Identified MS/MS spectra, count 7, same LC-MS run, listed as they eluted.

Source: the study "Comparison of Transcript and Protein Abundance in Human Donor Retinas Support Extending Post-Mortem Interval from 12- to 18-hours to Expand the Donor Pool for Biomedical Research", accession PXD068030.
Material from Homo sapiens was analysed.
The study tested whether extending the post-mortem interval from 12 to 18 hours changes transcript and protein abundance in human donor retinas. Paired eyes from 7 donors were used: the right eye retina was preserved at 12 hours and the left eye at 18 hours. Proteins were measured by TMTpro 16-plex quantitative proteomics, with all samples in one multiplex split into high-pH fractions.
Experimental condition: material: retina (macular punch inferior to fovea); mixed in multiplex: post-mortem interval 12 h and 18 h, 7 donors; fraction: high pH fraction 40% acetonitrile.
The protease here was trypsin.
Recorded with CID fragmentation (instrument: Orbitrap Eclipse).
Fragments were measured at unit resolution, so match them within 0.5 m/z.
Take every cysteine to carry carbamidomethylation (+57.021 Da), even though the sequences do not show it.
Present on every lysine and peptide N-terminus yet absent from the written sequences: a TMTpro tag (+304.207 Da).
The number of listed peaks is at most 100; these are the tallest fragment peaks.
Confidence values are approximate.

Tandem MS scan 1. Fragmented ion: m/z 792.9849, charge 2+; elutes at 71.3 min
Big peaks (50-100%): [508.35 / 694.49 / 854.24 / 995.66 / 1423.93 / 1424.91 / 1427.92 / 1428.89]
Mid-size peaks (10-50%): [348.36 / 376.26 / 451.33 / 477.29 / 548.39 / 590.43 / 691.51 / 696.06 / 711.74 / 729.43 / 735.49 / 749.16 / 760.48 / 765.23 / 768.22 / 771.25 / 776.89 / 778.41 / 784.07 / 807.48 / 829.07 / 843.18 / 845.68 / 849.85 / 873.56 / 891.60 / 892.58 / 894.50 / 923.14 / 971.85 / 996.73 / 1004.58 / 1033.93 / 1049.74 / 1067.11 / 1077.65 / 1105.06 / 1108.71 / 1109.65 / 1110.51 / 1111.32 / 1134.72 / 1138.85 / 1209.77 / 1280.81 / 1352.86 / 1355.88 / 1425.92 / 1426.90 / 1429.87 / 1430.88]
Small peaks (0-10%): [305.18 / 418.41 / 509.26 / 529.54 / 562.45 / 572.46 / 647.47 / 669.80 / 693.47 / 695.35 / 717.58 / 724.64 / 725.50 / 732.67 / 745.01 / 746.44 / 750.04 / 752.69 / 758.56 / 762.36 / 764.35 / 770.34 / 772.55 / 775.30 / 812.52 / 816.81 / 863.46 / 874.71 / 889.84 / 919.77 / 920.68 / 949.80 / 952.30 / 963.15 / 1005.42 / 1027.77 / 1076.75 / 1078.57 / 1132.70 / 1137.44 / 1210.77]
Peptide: ATITSLWGK
Certainty: almost certain, 99%
Marked peaks: {"451.33": "y1 +K", "508.35": "y2 +G", "694.49": "y3 +W", "807.48": "y4 +L", "894.50": "y5 +S", "995.66": "y6 +T", "1108.71": "y7 +I", "1209.77": "y8 +T", "376.26": "b1 +A", "477.29": "b2 +T", "590.43": "b3 +I", "691.51": "b4 +T", "778.41": "b5 +S", "891.60": "b6 +L", "1077.65": "b7 +W", "1134.72": "b8 +G", "572.46": "b3-H2O", "760.48": "b5-H2O", "873.56": "b6-H2O", "348.36": "a1", "562.45": "a3", "784.07": "precursor-H2O++", "509.26": "y2 13C", "695.35": "y3 13C", "874.71": "b6-H2O 13C", "892.58": "b6 13C", "996.73": "y6 13C", "1078.57": "b7 13C", "1109.65": "y7 13C", "1210.77": "y8 13C"}

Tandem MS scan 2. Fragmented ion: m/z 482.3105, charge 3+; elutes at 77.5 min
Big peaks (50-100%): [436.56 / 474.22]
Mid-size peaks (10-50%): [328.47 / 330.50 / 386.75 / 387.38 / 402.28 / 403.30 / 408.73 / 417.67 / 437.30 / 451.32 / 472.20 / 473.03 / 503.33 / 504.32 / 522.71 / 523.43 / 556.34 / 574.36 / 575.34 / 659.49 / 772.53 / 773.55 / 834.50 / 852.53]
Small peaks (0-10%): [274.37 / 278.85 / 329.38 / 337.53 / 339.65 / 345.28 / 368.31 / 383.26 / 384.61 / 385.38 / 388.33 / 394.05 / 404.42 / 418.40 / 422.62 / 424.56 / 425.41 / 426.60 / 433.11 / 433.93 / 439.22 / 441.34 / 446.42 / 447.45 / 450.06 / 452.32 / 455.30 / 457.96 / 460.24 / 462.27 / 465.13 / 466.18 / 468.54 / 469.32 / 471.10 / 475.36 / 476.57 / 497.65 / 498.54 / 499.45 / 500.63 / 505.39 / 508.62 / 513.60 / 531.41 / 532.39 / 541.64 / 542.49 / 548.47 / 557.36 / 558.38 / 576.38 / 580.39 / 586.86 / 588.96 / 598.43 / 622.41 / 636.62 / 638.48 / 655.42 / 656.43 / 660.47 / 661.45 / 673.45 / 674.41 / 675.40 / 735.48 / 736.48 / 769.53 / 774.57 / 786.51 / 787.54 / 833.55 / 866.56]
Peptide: ILQLVATGAVR
Certainty: highly likely, 90%
Marked peaks: {"345.28": "y3 +AVR", "402.28": "y4 +G", "503.33": "y5 +T", "574.36": "y6 +A", "673.45": "y7 +V", "786.51": "y8 +L", "418.40": "b1 +I", "531.41": "b2 +L", "659.49": "b3 +Q", "772.53": "b4 +L", "436.56": "b5++ +V", "472.20": "b6++ +A", "522.71": "b7++ +T", "586.86": "b9++ +GA", "556.34": "y6-H2O"}

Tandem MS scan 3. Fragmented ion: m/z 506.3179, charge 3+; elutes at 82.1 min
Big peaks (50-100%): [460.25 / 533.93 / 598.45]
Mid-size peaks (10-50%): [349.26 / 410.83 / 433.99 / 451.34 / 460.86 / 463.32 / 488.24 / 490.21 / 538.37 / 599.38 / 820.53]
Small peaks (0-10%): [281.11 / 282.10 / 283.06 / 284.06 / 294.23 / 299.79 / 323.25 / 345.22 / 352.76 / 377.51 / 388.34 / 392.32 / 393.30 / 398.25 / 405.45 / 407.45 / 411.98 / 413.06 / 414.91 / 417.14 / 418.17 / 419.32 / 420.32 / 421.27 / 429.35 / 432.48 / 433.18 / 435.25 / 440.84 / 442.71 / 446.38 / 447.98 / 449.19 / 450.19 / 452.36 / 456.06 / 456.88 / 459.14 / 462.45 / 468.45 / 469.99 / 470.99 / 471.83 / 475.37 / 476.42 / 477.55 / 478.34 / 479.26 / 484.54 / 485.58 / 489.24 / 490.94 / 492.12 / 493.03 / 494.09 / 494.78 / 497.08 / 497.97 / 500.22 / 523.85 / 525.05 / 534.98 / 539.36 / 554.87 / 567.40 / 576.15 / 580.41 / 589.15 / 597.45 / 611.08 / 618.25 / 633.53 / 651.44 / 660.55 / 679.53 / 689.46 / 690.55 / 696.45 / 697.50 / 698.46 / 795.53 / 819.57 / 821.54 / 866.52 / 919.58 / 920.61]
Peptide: FPFVALSK
Certainty: almost certain, 98%
Marked peaks: {"451.34": "y1 +K", "538.37": "y2 +S", "696.45": "b3 +FPF", "866.52": "b5 +VA", "433.99": "b5++", "490.21": "b6++ +L", "539.36": "y2 13C"}

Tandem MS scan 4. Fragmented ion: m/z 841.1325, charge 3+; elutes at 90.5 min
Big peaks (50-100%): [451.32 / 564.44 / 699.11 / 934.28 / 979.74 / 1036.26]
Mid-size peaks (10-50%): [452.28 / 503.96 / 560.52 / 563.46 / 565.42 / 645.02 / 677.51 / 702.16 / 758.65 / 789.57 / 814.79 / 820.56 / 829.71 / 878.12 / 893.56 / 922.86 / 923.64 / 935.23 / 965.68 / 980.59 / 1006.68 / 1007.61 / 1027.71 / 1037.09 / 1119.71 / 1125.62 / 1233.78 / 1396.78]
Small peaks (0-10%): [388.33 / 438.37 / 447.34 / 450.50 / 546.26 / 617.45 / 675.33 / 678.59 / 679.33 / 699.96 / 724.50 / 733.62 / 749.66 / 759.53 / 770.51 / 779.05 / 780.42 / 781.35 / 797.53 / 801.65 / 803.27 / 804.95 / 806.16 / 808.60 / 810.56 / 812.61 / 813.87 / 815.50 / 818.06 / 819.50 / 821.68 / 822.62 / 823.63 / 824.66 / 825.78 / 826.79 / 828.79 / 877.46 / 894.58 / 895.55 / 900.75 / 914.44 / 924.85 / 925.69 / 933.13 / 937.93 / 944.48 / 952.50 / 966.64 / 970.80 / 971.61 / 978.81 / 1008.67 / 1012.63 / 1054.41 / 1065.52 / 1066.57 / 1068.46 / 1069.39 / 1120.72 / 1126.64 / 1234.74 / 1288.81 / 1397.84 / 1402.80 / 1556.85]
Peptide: M(+15.99)INTLILNYCQCLLK
Certainty: almost certain, 99%
Marked peaks: {"451.32": "y1 +K", "564.44": "y2 +L", "677.51": "y3 +L", "965.68": "y5 +QC", "1125.62": "y6 +C", "563.46": "y6++", "1288.81": "y7 +Y", "645.02": "y7++", "1402.80": "y8 +N", "702.16": "y8++", "758.65": "y9++ +L", "814.79": "y10++ +I", "679.33": "b3 +M(+15.99)IN", "780.42": "b4 +T", "893.56": "b5 +L", "1006.68": "b6 +I", "503.96": "b6++", "1119.71": "b7 +L", "560.52": "b7++", "1233.78": "b8 +N", "617.45": "b8++", "1396.78": "b9 +Y", "699.11": "b9++", "1556.85": "b10 +C", "779.05": "b10++", "922.86": "b12++ +QC", "979.74": "b13++ +L", "1036.26": "b14++ +L", "819.50": "y4-H2O", "820.56": "y4-NH3", "678.59": "y3 13C", "821.68": "y4-NH3 13C", "894.58": "b5 13C", "966.64": "y5 13C", "1007.61": "b6 13C", "1120.72": "b7 13C", "1126.64": "y6 13C", "1234.74": "b8 13C", "1397.84": "b9 13C"}

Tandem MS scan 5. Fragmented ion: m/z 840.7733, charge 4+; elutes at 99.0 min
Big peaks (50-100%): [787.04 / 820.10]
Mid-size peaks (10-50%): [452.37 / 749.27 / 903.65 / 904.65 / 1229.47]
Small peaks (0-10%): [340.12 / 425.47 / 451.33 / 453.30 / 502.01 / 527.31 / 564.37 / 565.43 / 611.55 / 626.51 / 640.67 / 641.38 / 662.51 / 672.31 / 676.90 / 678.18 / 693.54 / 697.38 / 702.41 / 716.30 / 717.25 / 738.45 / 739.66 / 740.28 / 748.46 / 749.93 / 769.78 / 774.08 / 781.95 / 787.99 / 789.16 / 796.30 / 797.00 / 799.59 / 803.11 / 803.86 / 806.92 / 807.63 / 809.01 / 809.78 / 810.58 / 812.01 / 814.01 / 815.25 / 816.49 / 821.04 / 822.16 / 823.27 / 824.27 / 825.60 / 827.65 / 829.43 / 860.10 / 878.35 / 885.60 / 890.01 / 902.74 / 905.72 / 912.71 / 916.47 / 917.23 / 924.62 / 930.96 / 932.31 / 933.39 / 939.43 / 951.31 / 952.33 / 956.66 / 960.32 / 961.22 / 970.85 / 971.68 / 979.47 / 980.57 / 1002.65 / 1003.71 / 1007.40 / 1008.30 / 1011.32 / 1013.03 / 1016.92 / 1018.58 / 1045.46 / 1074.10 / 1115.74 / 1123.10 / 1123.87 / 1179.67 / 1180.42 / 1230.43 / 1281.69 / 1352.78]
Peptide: IKPSTLQVENISIGGVLVPLELK
Certainty: almost certain, 99%
Marked peaks: {"451.33": "y1 +K", "564.37": "y2 +L", "693.54": "y3 +E", "903.65": "y5 +PL", "452.37": "y5++", "1002.65": "y6 +V", "1115.74": "y7 +L", "916.47": "b11++", "1179.67": "b17++", "1229.47": "b18++ +V", "565.43": "y2 13C", "904.65": "y5 13C", "1003.71": "y6 13C"}

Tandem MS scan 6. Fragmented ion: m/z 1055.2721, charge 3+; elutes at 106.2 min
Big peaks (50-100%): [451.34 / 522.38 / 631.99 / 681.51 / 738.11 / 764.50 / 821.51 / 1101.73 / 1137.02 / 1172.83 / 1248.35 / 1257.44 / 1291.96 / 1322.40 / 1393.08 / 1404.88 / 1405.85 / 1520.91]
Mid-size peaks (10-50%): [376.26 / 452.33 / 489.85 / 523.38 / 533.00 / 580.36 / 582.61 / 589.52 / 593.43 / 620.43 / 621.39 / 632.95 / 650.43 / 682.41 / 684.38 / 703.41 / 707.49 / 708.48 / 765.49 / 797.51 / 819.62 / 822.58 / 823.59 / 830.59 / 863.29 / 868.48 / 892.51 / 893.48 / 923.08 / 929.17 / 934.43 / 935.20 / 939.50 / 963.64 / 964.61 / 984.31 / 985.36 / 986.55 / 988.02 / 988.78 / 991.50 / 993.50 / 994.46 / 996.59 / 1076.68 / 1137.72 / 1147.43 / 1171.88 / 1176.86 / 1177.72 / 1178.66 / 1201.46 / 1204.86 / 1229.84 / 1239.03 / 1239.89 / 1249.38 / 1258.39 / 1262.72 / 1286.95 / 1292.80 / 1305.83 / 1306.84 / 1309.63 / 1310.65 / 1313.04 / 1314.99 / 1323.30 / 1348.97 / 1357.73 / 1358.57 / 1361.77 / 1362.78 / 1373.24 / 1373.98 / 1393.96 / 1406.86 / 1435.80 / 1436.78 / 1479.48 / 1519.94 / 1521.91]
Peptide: APFPLYALQVDPSTGLLIAAGGGGAAK
Certainty: almost certain, 99%
Marked peaks: {"451.34": "y1 +K", "522.38": "y2 +A", "593.43": "y3 +A", "650.43": "y4 +G", "707.49": "y5 +G", "764.50": "y6 +G", "821.51": "y7 +G", "892.51": "y8 +A", "963.64": "y9 +A", "1076.68": "y10 +I", "376.26": "b1 +A", "620.43": "b3 +PF", "830.59": "b5 +PL", "1177.72": "b8 +YAL", "1305.83": "b9 +Q", "1404.88": "b10 +V", "1519.94": "b11 +D", "988.02": "b16++", "1137.02": "b19++ +LIA", "1357.73": "b26++", "452.33": "y1 13C", "523.38": "y2 13C", "765.49": "y6 13C", "822.58": "y7 13C", "893.48": "y8 13C", "964.61": "y9 13C"}

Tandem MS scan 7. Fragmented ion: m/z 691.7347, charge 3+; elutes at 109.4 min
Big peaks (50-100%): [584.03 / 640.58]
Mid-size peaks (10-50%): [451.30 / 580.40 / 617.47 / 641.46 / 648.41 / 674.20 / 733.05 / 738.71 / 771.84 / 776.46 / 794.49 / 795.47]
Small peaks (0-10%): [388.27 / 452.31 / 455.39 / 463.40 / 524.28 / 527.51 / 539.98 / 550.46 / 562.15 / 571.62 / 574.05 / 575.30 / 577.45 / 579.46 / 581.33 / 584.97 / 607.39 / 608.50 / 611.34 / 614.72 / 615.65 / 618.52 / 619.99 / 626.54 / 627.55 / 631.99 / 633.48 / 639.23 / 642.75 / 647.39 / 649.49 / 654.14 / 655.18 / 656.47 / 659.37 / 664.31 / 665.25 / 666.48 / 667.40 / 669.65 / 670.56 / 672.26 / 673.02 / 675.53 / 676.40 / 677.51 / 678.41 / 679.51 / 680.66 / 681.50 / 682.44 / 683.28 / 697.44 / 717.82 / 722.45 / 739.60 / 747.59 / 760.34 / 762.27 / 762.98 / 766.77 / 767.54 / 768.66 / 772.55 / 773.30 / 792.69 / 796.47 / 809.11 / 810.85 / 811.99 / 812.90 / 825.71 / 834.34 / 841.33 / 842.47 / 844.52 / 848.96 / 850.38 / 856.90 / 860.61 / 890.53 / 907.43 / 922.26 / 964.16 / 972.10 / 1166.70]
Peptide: LSSFWQLIVDEK
Certainty: highly likely, 90%
Marked peaks: {"451.30": "y1 +K", "580.40": "y2 +E", "794.49": "y4 +VD", "1166.70": "b7", "584.03": "b7++", "640.58": "b8++ +I", "811.99": "b11++ +VDE", "738.71": "b10-H2O++", "452.31": "y1 13C", "581.33": "y2 13C", "795.47": "y4 13C"}